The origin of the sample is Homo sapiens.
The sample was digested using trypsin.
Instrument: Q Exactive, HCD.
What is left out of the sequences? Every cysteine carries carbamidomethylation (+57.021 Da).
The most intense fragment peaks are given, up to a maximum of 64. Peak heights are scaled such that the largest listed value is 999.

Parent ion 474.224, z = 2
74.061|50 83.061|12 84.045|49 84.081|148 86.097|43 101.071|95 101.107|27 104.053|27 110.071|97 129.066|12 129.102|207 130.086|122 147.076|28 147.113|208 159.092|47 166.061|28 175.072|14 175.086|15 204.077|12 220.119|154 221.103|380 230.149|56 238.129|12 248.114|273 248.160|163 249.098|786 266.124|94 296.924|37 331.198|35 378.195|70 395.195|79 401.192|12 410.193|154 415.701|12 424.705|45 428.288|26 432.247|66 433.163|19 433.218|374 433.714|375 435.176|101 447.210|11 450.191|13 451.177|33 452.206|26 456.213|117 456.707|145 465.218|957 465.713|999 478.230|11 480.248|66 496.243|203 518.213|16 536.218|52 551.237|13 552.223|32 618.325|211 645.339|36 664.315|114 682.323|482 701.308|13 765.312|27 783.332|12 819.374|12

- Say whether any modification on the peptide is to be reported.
  Yes (oxidation on M5).

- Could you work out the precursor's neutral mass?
  946.433 Da, i.e. (m/z − 1.00728) × 2.

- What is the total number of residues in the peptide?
  Its length is 7 residues.

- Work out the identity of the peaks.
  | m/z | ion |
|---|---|
| 147.113 | y1 +K |
| 248.160 | y2 +T |
| 395.195 | y3 +M(+15.99) |
| 496.243 | y4 +T |
| 682.323 | y5 +W |
| 819.374 | y6 +H |
| 410.193 | y6++ |
| 266.124 | b2 +QH |
| 452.206 | b3 +W |
| 129.102 | y1-H2O |
| 130.086 | y1-NH3 |
| 230.149 | y2-H2O |
| 331.198 | y3-CH4SO |
| 432.247 | y4-CH4SO |
| 478.230 | y4-H2O |
| 618.325 | y5-CH4SO |
| 664.315 | y5-H2O |
| 378.195 | y6-CH4SO++ |
| 401.192 | y6-H2O++ |
| 248.114 | b2-H2O |
| 249.098 | b2-NH3 |
| 435.176 | b3-NH3 |
| 101.071 | a1 |
| 238.129 | a2 |
| 465.218 | precursor-H2O++ |
| 465.713 | precursor-NH3++ |
| 536.218 | WTM(+15.99)T internal |
| 74.061 | immonium T |
| 84.045 | immonium Q-NH3 |
| 84.081 | immonium K-NH3 |
| 101.107 | immonium K |
| 104.053 | immonium M |
| 110.071 | immonium H |
| 159.092 | immonium W |

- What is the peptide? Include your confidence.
  QHWTM(+15.99)TK
Reliability: 99%
Lower-ranked matches: -

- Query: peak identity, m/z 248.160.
  m/z 248.160 = y2; the last 2 residues (TK), charge 1+.

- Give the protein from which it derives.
  Transcription intermediary factor 1-beta (TRIM28, Q13263), residues 331 to 337.